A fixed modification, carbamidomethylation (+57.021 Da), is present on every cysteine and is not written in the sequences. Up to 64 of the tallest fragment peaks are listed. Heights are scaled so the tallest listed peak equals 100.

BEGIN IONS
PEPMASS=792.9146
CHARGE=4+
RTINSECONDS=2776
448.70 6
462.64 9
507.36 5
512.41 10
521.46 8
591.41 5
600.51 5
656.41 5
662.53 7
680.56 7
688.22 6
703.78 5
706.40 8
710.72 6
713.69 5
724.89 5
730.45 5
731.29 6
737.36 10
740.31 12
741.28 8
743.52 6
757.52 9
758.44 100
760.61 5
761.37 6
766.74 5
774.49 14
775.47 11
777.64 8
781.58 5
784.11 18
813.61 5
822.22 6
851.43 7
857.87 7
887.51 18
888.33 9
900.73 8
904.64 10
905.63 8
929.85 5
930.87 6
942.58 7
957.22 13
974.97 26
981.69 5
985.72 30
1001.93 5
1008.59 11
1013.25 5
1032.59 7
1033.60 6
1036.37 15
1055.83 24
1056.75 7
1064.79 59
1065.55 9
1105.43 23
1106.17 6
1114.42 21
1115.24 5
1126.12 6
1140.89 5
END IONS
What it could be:
1) MRALAIGGTAVGTGINAHPEFGELVSEEITK	high
PTMs: none
Monoisotopic mass: 3167.6285 Da
Precursor mass error: +0.3 ppm
Intensity explained: 24%
Protein: Fumarate hydratase class II (fumC, P07343)
Location: 220-250
Measured neutral mass: 3167.629 Da
Order not fixed by the main ion series: M1-I6, G7-A10, I15-E23, L24-V25, S26-K31
Peak assignments: {"1064.79": "y20++", "985.72": "y18++", "1114.42": "y21++", "1036.37": "y19++", "957.22": "y17++", "521.46": "b11++", "706.40": "y6", "942.58": "b10", "1126.12": "b23++", "656.41": "b6"}

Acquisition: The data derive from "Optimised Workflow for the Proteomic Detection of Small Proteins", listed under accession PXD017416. Species: Bacillus subtilis subsp. subtilis str. 168. Sample conditions: strain: 168 trp+; material: cells (intracellular proteins); extract: Lys-C digest; method: LTQ Orbitrap Elite, CID. Fragmentation | CID. Fragment masses are of low resolution, good to about 0.5 m/z.